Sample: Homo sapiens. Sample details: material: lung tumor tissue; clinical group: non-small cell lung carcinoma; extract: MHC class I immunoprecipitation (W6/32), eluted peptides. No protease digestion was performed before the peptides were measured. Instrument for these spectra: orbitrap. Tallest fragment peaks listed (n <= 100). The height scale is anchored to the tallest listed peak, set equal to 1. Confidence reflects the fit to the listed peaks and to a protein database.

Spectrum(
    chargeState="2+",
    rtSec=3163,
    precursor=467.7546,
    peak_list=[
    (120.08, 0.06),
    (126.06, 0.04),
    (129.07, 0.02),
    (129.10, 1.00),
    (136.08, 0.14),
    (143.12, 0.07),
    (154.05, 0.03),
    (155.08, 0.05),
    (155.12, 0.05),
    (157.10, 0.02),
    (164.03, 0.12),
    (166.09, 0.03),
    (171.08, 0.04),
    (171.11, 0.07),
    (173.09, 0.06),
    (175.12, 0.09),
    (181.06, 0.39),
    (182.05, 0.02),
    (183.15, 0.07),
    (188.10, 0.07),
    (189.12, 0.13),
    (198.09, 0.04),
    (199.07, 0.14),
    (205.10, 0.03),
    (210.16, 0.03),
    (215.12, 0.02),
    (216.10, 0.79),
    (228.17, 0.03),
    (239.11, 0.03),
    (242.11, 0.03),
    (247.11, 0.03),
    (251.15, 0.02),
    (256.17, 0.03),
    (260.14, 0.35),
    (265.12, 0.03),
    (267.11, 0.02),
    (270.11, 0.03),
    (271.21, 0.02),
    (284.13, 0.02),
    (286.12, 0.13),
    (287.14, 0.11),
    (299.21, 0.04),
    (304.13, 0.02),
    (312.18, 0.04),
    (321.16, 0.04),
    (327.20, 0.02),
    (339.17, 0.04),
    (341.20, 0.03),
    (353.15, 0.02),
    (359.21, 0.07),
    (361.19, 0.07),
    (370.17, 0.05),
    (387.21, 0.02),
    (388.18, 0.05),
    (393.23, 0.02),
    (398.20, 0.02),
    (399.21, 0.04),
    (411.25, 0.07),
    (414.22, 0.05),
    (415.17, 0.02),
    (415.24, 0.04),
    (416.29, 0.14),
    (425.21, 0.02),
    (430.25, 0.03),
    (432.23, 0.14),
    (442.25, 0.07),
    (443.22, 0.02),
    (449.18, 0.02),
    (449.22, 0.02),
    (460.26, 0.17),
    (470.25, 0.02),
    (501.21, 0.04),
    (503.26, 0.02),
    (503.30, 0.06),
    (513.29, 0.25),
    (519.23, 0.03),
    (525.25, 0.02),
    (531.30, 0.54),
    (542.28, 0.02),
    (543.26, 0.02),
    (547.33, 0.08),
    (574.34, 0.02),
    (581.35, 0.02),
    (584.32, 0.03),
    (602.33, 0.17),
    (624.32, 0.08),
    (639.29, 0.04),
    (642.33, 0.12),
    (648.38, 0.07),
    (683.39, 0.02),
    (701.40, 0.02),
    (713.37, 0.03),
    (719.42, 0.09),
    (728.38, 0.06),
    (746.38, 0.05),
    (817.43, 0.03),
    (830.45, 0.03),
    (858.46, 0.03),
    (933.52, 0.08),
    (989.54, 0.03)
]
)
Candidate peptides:
  SQATMKVAV 99%
Mods: none | Precursor error: -0.8 ppm | Explained intensity: 36% | Backbone bonds with an ion: 6 of 8 | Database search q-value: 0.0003 | Protein: Platelet-derived growth factor receptor beta (PDGFRB, P09619) | Taxon: Homo sapiens
Peak identities: 189.12 [y2] | 416.29 [y4] | 547.33 [y5] | 648.38 [y6] | 719.42 [y7] | 216.10 [b2] | 287.14 [b3] | 388.18 [b4] | 519.23 [b5] | 746.38 [b7] | 817.43 [b8] | 171.11 [y2-H2O] | 701.40 [y7-H2O] | 830.45 [y8-NH3] | 415.24 [y8-H2O(2+)] | 198.09 [b2-H2O] | 199.07 [b2-NH3] | 270.11 [b3-NH3] | 370.17 [b4-H2O] | 501.21 [b5-H2O] | 728.38 [b7-H2O] | 188.10 [a2] | 286.12 [int. ATM-H2O] | 299.21 [int. KVA] | 304.13 [int. ATM] | 359.21 [int. MKV] | 361.19 [int. TMK] | 430.25 [int. MKVA] | 432.23 [int. ATMK] | 460.26 [int. TMKV]